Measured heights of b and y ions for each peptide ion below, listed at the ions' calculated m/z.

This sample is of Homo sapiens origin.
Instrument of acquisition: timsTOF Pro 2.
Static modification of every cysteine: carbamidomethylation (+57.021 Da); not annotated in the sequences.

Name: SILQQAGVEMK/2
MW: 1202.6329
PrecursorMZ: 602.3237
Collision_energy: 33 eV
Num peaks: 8
201.12 93 b2+
506.26 46 y4+
563.29 100 y5+
634.32 56 y6+
762.38 88 y7+
797.45 39 b8+
890.44 36 y8+
1003.52 63 y9+

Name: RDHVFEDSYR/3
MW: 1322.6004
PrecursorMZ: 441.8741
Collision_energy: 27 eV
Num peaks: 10
272.14 71 b2+
335.15 49 y5++
409.19 21 b3+
425.21 31 y3+
508.26 100 b4+
540.24 34 y4+
655.33 39 b5+
669.28 59 y5+
784.37 60 b6+
816.35 44 y6+

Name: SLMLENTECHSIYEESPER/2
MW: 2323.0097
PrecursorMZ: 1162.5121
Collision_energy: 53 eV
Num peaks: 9
332.16 100 b3+
401.21 27 y3+
445.25 92 b4+
488.25 31 y4+
617.29 33 y5+
909.39 64 y7+
1109.51 61 y9+
1246.57 60 y10+
1415.63 26 b12+

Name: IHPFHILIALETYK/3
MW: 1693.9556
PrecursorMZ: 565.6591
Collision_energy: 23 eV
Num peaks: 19
251.15 21 b2+
310.18 26 y2+
373.21 27 b6++
411.22 21 y3+
429.75 38 b7++
486.29 24 b8++
521.81 13 b9++
540.27 18 y4+
600.85 40 y10++
632.33 25 b5+
653.35 32 y5+
722.91 100 y12++
724.39 36 y6+
745.41 22 b6+
791.44 26 y13++
837.47 16 y7+
858.50 17 b7+
950.56 12 y8+
1063.64 27 y9+

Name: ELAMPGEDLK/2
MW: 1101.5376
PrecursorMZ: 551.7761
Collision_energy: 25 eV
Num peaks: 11
243.13 20 b2+
260.20 26 y2+
314.17 36 b3+
375.22 10 y3+
445.21 20 b4+
561.29 23 y5+
658.34 100 y6+
789.38 17 y7+
843.36 6 b8+
860.42 46 y8+
973.50 9 y9+

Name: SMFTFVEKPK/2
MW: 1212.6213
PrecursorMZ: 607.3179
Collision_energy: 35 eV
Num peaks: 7
467.20 12 b4+
501.30 42 y4+
600.37 58 y5+
614.26 27 b5+
747.44 100 y6+
848.49 16 y7+
995.56 32 y8+

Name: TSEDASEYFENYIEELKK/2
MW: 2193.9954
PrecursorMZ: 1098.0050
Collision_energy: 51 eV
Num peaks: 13
318.13 100 b3+
433.16 38 b4+
517.33 46 y4+
591.23 54 b6+
646.38 59 y5+
720.27 52 b7+
759.46 65 y6+
922.52 45 y7+
1030.40 27 b9+
1036.57 36 y8+
1165.61 45 y9+
1312.68 37 y10+
1549.63 35 b13+

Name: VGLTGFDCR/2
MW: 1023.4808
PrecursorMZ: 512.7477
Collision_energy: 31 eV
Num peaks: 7
335.15 25 y2+
597.24 82 y4+
654.27 65 y5+
690.35 48 b7+
755.31 96 y6+
850.38 100 b8+
925.42 47 y8+

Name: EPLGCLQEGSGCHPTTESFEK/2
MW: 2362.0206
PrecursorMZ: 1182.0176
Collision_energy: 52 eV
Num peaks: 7
510.26 93 y4+
639.30 41 y5+
841.39 70 y7+
927.42 100 b8+
938.45 79 y8+
1075.51 82 y9+
1379.59 94 y12+

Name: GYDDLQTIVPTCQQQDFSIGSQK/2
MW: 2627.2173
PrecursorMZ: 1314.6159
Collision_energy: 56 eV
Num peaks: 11
419.22 100 y4+
564.23 76 b5+
619.34 50 y6+
692.29 83 b6+
766.41 53 y7+
793.34 58 b7+
906.42 48 b8+
1005.49 92 b9+
1009.49 47 y9+
1619.74 6 b14+
1623.74 14 y14+